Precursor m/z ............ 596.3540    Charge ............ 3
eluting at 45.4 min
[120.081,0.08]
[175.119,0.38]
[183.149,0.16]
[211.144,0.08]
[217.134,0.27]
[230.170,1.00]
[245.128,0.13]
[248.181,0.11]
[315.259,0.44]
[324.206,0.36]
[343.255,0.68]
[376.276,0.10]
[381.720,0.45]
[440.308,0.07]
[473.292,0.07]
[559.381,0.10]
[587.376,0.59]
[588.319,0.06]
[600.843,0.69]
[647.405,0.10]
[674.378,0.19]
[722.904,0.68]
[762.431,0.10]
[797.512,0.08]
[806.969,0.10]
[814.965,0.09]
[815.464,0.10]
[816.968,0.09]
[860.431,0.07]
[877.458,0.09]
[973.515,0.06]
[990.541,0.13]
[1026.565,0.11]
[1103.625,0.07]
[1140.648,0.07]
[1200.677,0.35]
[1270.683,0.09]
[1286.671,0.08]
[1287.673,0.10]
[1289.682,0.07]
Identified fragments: y1 +R at 175.119 | y3 +K(+229.16)D at 647.405 | y3++ at 324.206 | y4 +D at 762.431 | y4++ at 381.720 | y5 +D at 877.458 | y6 +I at 990.541 | y7 +I at 1103.625 | y8 +P at 1200.677 | y8++ at 600.843 | y9++ +F at 674.378 | y10++ +P at 722.904 | b1 +(+229.16)-L at 343.255 | b2 +P at 440.308 | b3 +F at 587.376 | b5 +PI at 797.512 | b8 +IDD at 1140.648 | b10++ +K(+229.16)D at 806.969 | y5-NH3 at 860.431 | y6-NH3 at 973.515 | a1 at 315.259 | a3 at 559.381 | int(PI-CO) at 183.149 | int(PI) at 211.144 | int(PF-CO) at 217.134 | int(PF) at 245.128 | int(DK(+229.16)) at 473.292 | int(DDK(+229.16)) at 588.319 | imm. F at 120.081 | whole tag at 230.170
Sequences that fit:
- (+229.16)-LPFPIIDDK(+229.16)DR (prob. 99%)
Elemental formula: C77[13C]8H137N17[15N]2O22; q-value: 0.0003; Species: Rattus norvegicus; Neutral mass: 1786.040 Da; Residues whose order the peaks leave open: K9-D10

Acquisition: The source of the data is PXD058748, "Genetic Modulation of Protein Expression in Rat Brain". Derived from Rattus norvegicus. Recorded for this sample: material: whole brain. Proteins were proteolysed with trypsin. How were the spectra acquired? On Orbitrap Fusion, using HCD.